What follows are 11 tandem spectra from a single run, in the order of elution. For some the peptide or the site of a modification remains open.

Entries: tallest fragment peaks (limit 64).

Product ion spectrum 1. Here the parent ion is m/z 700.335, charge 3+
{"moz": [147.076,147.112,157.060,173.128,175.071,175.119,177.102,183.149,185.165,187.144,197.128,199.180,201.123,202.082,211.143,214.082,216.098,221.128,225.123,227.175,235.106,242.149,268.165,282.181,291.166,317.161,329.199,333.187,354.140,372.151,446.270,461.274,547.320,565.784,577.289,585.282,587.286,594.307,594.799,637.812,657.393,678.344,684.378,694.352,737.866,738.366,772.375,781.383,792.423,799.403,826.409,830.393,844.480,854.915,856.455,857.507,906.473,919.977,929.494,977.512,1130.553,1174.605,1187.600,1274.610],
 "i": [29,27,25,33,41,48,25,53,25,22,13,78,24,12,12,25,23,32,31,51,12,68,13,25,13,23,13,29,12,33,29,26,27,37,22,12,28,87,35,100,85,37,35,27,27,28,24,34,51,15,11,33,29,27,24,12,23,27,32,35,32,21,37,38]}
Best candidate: SSGGTFSSLSGPSFDHTLGTR selected as M+1 - 99%
Mods: none
Molecular formula: C89H136N26O33
Intensity explained: 38%
Annotation: 175.119 [y(1) +R], 333.187 [y(3) +GT], 446.270 [y(4) +L], 547.320 [y(5) +T], 684.378 [y(6) +H], 799.403 [y(7) +D], 1130.553 [y(10) +PSF], 565.784 [y(10)^2], 1274.610 [y(12) +SG], 637.812 [y(12)^2], 694.352 [y(13)^2 +L], 737.866 [y(14)^2 +S], 781.383 [y(15)^2 +S], 854.915 [y(16)^2 +F], 175.071 [b(2) +SS], 585.282 [y(11)-H2O^2], 772.375 [y(15)-H2O^2], 157.060 [b(2)-H2O], 214.082 [b(3)-H2O], 372.151 [b(5)-H2O], 147.076 [a(2)], 202.082 [internal-SGG], 216.098 [internal-GGT], 354.140 [internal-DHT], 738.366 [y(14)^2+i]

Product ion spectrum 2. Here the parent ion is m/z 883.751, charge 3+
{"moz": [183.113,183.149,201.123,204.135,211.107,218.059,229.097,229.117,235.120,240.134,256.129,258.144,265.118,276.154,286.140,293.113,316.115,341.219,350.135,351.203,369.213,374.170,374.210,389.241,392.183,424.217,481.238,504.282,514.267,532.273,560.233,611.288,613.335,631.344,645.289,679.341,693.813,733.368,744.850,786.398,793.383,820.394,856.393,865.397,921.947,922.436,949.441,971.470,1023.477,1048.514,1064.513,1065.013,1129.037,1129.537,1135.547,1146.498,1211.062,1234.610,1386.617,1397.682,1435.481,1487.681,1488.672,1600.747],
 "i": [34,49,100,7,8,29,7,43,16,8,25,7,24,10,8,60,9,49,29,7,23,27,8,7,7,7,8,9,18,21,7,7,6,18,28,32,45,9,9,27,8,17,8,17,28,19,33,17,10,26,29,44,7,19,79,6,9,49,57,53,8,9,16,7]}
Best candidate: EVYEGEVIELTPHETENPTGGYGK selected as M+1 - 99%
Mods: none
Molecular formula: C116H174N28O43
Intensity explained: 48%
Annotation: 204.135 [y(2) +GK], 424.217 [y(4) +GY], 481.238 [y(5) +G], 679.341 [y(7) +PT], 793.383 [y(8) +N], 922.436 [y(9) +E], 1023.477 [y(10) +T], 645.289 [y(12)^2 +HE], 1386.617 [y(13) +P], 693.813 [y(13)^2], 1487.681 [y(14) +T], 1600.747 [y(15) +L], 865.397 [y(16)^2 +E], 921.947 [y(17)^2 +I], 971.470 [y(18)^2 +V], 1064.513 [y(20)^2 +GE], 1129.037 [y(21)^2 +E], 229.117 [b(2) +EV], 392.183 [b(3) +Y], 856.393 [y(16)-H2O^2], 211.107 [b(2)-H2O], 374.170 [b(3)-H2O], 560.233 [b(5)-H2O], 201.123 [a(2)], 256.129 [internal-PTG], 286.140 [internal-GEV], 316.115 [internal-EGE], 350.135 [internal-YEG], 1065.013 [y(20)^2+i], 1129.537 [y(21)^2+i], 1488.672 [y(14)+i]

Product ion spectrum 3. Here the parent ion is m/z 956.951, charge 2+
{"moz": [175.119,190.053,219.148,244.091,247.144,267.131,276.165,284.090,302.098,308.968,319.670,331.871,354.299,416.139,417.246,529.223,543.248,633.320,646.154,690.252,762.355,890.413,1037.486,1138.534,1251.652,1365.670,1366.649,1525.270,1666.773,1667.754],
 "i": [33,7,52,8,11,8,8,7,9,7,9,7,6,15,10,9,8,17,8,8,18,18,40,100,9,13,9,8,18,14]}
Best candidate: FVN[+0.9840]GENITFQESELER - 85%; or FVNGEN[+0.9840]ITFQESELER - 5%
Mods: deamidation on N3
Molecular formula: C83H125N21O31
Intensity explained: 75%
Annotation for the leading candidate: 175.119 [y(1) +R], 417.246 [y(3) +LE], 633.320 [y(5) +SE], 762.355 [y(6) +E], 890.413 [y(7) +Q], 1037.486 [y(8) +F], 1138.534 [y(9) +T], 1365.670 [y(11) +NI], 1666.773 [y(14) +N[+0.9840]GE], 247.144 [b(2) +FV], 219.148 [a(2)], 244.091 [internal-EN], 284.090 [internal-N[+0.9840]GE-H2O], 302.098 [internal-N[+0.9840]GE], 416.139 [internal-N[+0.9840]GEN]

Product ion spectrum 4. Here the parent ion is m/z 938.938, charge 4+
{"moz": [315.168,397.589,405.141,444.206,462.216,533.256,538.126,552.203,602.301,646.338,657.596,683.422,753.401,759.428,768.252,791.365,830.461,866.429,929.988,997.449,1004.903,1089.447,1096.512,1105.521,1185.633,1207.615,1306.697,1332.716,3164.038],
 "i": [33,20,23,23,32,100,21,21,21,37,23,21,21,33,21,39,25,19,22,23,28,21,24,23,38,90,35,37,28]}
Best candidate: KTQTFFDEVENNQITADQPNNDDQQALLAEEGK selected as M+2 - 25%; or KTQTFFDEVENNQITADQPNN[+0.9840]DDQQALLAEEGK selected as M+1 - 25%; or KTQTFFDEVENNQITADQPN[+0.9840]NDDQQALLAEEGK selected as M+1 - 20%; or KTQTFFDEVENNQITADQ[+0.9840]PNNDDQQALLAEEGK selected as M+1 - 5%
Either deamidation, or the instrument picked a heavier isotope.
Annotation for the leading candidate: 462.216 [y(4)], 533.256 [y(5) +A], 646.338 [y(6) +L], 759.428 [y(7) +L], 830.461 [y(8) +A], 753.401 [b(6)], 997.449 [b(8) +DE], 1096.512 [b(9) +V], 791.365 [b(13)^2], 315.168 [y(3)-H2O], 444.206 [y(4)-H2O]

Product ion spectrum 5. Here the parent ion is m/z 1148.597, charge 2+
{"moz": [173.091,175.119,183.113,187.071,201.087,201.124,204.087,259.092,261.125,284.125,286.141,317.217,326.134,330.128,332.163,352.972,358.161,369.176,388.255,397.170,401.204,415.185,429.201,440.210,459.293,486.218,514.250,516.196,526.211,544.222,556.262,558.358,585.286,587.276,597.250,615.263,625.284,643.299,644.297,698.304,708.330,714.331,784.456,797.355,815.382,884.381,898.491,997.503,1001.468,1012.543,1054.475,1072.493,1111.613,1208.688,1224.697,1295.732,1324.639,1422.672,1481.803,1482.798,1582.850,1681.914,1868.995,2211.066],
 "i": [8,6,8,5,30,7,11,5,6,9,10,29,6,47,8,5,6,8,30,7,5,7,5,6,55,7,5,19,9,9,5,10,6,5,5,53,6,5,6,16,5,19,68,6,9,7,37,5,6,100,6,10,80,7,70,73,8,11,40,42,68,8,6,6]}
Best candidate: AEEVDAVTWALVNNPEVAAGLK - 99%
Mods: none
Molecular formula: C102H162N26O34
Intensity explained: 83%
Annotation: 317.217 [y(3) +GLK], 388.255 [y(4) +A], 459.293 [y(5) +A], 558.358 [y(6) +V], 784.456 [y(8) +PE], 898.491 [y(9) +N], 1012.543 [y(10) +N], 1111.613 [y(11) +V], 1224.697 [y(12) +L], 1295.732 [y(13) +A], 1481.803 [y(14) +W], 1582.850 [y(15) +T], 1681.914 [y(16) +V], 201.087 [b(2) +AE], 330.128 [b(3) +E], 429.201 [b(4) +V], 544.222 [b(5) +D], 615.263 [b(6) +A], 714.331 [b(7) +V], 815.382 [b(8) +T], 1001.468 [b(9) +W], 1072.493 [b(10) +A], 526.211 [b(5)-H2O], 597.250 [b(6)-H2O], 797.355 [b(8)-H2O], 1054.475 [b(10)-H2O], 173.091 [a(2)], 401.204 [a(4)], 183.113 [internal-VT-H2O], 187.071 [internal-DA], 201.124 [internal-VT], 259.092 [internal-EE], 286.141 [internal-VDA], 358.161 [internal-EEV], 415.185 [internal-EVDA], 440.210 [internal-NPEV], 1482.798 [y(14)+i]

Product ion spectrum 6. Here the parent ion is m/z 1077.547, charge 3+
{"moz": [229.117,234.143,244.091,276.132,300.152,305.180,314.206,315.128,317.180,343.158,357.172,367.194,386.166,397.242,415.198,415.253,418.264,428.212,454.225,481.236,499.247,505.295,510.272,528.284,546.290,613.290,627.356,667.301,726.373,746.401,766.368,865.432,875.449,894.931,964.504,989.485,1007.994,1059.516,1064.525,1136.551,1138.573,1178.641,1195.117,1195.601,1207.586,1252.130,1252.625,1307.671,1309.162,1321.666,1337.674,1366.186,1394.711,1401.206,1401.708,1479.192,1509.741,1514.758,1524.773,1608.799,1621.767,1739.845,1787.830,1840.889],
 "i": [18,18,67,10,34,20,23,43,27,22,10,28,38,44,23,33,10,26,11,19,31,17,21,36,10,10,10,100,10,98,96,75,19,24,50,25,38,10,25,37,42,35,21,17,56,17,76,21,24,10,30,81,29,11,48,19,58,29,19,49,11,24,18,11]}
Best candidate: AIDQAGGIDLFLGGIGTDGHIAFNEPGSSLASK selected as M+2 - 99%
Mods: none
Molecular formula: C142H222N38O48
Intensity explained: 38%
Annotation: 234.143 [y(2) +SK], 305.180 [y(3) +A], 418.264 [y(4) +L], 505.295 [y(5) +S], 746.401 [y(8) +PGS], 875.449 [y(9) +E], 989.485 [y(10) +N], 1136.551 [y(11) +F], 1207.586 [y(12) +A], 1514.758 [y(15) +GHI], 1787.830 [y(18) +GTD], 1007.994 [y(21)^2 +GGI], 1064.525 [y(22)^2 +L], 1252.130 [y(25)^2 +DLF], 1401.206 [y(29)^2], 300.152 [b(3) +AID], 428.212 [b(4) +Q], 499.247 [b(5) +A], 613.290 [b(7) +GG], 726.373 [b(8) +I], 481.236 [b(5)-H2O], 315.128 [internal-DQA], 343.158 [internal-GGID], 357.172 [internal-IDQ], 1252.625 [y(25)^2+i], 1401.708 [y(29)^2+i]

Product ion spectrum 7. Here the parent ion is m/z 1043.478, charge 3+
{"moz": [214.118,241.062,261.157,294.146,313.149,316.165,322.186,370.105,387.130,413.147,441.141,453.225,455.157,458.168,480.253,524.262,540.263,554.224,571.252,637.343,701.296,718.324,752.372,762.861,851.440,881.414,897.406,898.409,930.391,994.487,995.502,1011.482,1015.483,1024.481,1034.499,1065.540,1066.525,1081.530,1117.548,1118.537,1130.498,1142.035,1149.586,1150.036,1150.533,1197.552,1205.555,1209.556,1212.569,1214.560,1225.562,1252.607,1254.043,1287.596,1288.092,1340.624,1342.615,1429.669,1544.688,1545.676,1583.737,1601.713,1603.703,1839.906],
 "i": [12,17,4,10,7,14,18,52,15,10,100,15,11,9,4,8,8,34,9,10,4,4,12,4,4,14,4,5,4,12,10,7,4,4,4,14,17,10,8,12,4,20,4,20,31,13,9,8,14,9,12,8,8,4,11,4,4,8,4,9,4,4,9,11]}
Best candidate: VNFC[+57.0215]GSHAGISIGEDGPSQM[+15.9949]ALEDLAMFR selected as M+3 - 99%
Mods: carbamidomethylation on C4 and oxidation on M20
Molecular formula: C132H205N37O45S3
Intensity explained: 25%
Annotation: 322.186 [y(2) +FR], 453.225 [y(3) +M], 524.262 [y(4) +A], 637.343 [y(5) +L], 752.372 [y(6) +D], 881.414 [y(7) +E], 994.487 [y(8) +L], 1065.540 [y(9) +A], 1212.569 [y(10) +M[+15.9949]], 1340.624 [y(11) +Q], 762.861 [y(13)^2 +PS], 214.118 [b(2) +VN], 930.391 [b(9)], 1130.498 [b(11) +IS], 1544.688 [b(15)], 1601.713 [b(16) +G], 1225.562 [b(12)-H2O], 313.149 [internal-PSQ], 316.165 [internal-LAM]

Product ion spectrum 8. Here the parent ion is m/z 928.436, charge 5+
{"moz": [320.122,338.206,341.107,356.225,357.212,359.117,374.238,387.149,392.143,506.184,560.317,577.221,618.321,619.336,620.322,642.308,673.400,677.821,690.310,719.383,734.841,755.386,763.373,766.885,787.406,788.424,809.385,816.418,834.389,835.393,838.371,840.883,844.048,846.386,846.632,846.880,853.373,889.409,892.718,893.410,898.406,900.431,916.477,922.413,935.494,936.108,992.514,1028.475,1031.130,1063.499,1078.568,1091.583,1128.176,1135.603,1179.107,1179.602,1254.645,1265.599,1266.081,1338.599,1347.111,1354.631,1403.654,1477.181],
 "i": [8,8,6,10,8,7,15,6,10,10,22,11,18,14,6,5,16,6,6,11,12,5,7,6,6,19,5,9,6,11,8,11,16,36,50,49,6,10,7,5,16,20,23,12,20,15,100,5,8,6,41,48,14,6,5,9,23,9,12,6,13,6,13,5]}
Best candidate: YKGEWVHPEIDNPDYKEDSNLYLFEDN[+0.9840]AYVGFDLWQVK selected as M+1 - 55%; or YKGEWVHPEIDNPDYKEDSNLYLFEDNAYVGFDLWQVK selected as M+2 - 35%
Either deamidation, or the instrument picked a heavier isotope.
Annotation for the leading candidate: 374.238 [y(3) +QVK], 560.317 [y(4) +W], 673.400 [y(5) +L], 788.424 [y(6) +D], 935.494 [y(7) +F], 992.514 [y(8) +G], 1091.583 [y(9) +V], 1254.645 [y(10) +Y], 763.373 [b(6)], 900.431 [b(7) +H], 1354.631 [b(11)], 677.821 [b(11)^2], 734.841 [b(12)^2 +N], 840.883 [b(14)^2 +PD], 922.413 [b(15)^2 +Y], 844.048 [b(21)^3], 1347.111 [b(22)^2 +Y], 898.406 [b(22)^3], 1403.654 [b(23)^2 +L], 936.108 [b(23)^3], 1477.181 [b(24)^2 +F], 356.225 [y(3)-H2O], 357.212 [y(3)-NH3], 1338.599 [b(22)-NH3^2], 320.122 [internal-GFD], 392.143 [internal-FED]

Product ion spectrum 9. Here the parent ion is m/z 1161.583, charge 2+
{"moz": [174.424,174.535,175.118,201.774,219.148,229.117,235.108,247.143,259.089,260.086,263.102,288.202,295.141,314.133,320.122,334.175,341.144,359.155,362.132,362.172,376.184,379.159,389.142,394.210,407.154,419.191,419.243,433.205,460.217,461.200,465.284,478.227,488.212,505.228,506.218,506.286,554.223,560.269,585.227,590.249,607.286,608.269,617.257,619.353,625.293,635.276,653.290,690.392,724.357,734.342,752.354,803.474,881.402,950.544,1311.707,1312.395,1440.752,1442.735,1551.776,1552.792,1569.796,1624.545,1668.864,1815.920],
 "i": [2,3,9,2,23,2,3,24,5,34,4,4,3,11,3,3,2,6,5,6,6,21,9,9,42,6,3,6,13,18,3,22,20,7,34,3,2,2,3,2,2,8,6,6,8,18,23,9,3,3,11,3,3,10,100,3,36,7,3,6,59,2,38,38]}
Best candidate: SGDFVFVEEPTYFLALSMLR selected as M+1 - 99%
Mods: none
Molecular formula: C109H161N23O31S
Intensity explained: 85%
Annotation: 175.118 [y(1) +R], 288.202 [y(2) +L], 419.243 [y(3) +M], 619.353 [y(5) +LS], 690.392 [y(6) +A], 803.474 [y(7) +L], 950.544 [y(8) +F], 1311.707 [y(11) +PTY], 1440.752 [y(12) +E], 1569.796 [y(13) +E], 1668.864 [y(14) +V], 1815.920 [y(15) +F], 260.086 [b(3) +SGD], 407.154 [b(4) +F], 506.218 [b(5) +V], 653.290 [b(6) +F], 752.354 [b(7) +V], 881.402 [b(8) +E], 1551.776 [y(13)-H2O], 1552.792 [y(13)-NH3], 389.142 [b(4)-H2O], 488.212 [b(5)-H2O], 635.276 [b(6)-H2O], 734.342 [b(7)-H2O], 379.159 [a(4)], 478.227 [a(5)], 625.293 [a(6)], 219.148 [internal-FV-CO], 229.117 [internal-VE], 235.108 [internal-DF-CO], 247.143 [internal-FV], 259.089 [internal-EE], 263.102 [internal-DF], 320.122 [internal-GDF], 362.172 [internal-DFV], 376.184 [internal-FVE], 394.210 [internal-FVF], 419.191 [internal-GDFV], 505.228 [internal-FVEE]

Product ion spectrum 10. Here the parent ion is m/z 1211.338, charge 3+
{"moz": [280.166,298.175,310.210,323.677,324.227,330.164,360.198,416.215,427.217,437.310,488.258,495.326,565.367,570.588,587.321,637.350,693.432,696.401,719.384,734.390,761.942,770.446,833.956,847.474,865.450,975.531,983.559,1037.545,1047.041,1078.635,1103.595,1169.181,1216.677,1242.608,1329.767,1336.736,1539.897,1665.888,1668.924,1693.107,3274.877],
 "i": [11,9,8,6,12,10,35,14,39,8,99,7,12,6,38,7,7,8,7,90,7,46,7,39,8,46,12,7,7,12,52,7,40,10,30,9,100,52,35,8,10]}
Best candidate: IGKPVLLEEVEETLDPSLEPILLQQIFVQQGR selected as M+1 - 99%
Mods: none
Molecular formula: C165H272N40O51
Intensity explained: 90%
Annotation: 360.198 [y(3) +QGR], 488.258 [y(4) +Q], 587.321 [y(5) +V], 734.390 [y(6) +F], 847.474 [y(7) +I], 975.531 [y(8) +Q], 1103.595 [y(9) +Q], 1216.677 [y(10) +L], 1329.767 [y(11) +L], 1539.897 [y(13) +PI], 770.446 [y(13)^2], 1668.924 [y(14) +E], 983.559 [y(17)^2 +PSL], 495.326 [b(5)], 1078.635 [b(10)], 1336.736 [b(12) +EE], 719.384 [b(13)^2 +T], 1665.888 [b(15) +LD], 761.942 [y(13)-NH3^2], 1037.545 [b(19)-H2O^2], 280.166 [internal-PSL-H2O], 298.175 [internal-PSL], 310.210 [internal-PVL], 324.227 [internal-PIL], 330.164 [internal-TLD], 427.217 [internal-TLDP], 437.310 [internal-PILL], 565.367 [internal-PILLQ], 637.350 [internal-PSLEPI]

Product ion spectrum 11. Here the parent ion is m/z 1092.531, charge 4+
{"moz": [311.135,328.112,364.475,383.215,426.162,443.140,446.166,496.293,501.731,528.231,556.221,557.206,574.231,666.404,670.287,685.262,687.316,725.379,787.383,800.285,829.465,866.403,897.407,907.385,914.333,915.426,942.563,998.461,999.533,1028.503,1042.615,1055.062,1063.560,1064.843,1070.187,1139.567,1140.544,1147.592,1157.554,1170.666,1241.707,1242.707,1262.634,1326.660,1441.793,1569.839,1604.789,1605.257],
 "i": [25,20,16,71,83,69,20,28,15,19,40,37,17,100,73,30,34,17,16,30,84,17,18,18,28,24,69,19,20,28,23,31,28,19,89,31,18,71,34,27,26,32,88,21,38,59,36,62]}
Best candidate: QAQDMILDLEPDDDLEDNPAQSEVIEQAAEVLYGLIHAR selected as M+3 - 85%
Mods: none
Molecular formula: C187H295N49O69S
Intensity explained: 65%
Annotation: 383.215 [y(3) +HAR], 496.293 [y(4) +I], 666.404 [y(6) +GL], 829.465 [y(7) +Y], 942.563 [y(8) +L], 1170.666 [y(10) +EV], 1241.707 [y(11) +A], 1569.839 [y(14) +EQA], 999.533 [y(18)^2], 1063.560 [y(19)^2 +Q], 1147.592 [y(21)^2 +PA], 1326.660 [y(24)^2 +EDN], 574.231 [b(5)], 687.316 [b(6) +I], 915.426 [b(8) +LD], 1028.503 [b(9) +L], 1157.554 [b(10) +E], 1055.062 [y(19)-NH3^2], 311.135 [b(3)-NH3], 426.162 [b(4)-NH3], 556.221 [b(5)-H2O], 557.206 [b(5)-NH3], 670.287 [b(6)-NH3], 897.407 [b(8)-H2O], 1140.544 [b(10)-NH3], 328.112 [internal-PDD], 443.140 [internal-PDDD], 1242.707 [y(11)+i]

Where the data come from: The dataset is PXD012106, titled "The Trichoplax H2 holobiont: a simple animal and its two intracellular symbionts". Origin (species): Trichoplax sp. H2. Metaproteomics of whole Trichoplax H2 animals hosting two intracellular bacterial symbionts. Pooled samples of 10 or 30 individuals were analysed to characterise symbiont physiology. No experimental contrast between conditions is designed. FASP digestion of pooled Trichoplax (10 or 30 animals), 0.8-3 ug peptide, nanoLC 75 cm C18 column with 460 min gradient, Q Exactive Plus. Sample conditions: material: whole animals. Protease used: trypsin. Acquired with HCD fragmentation.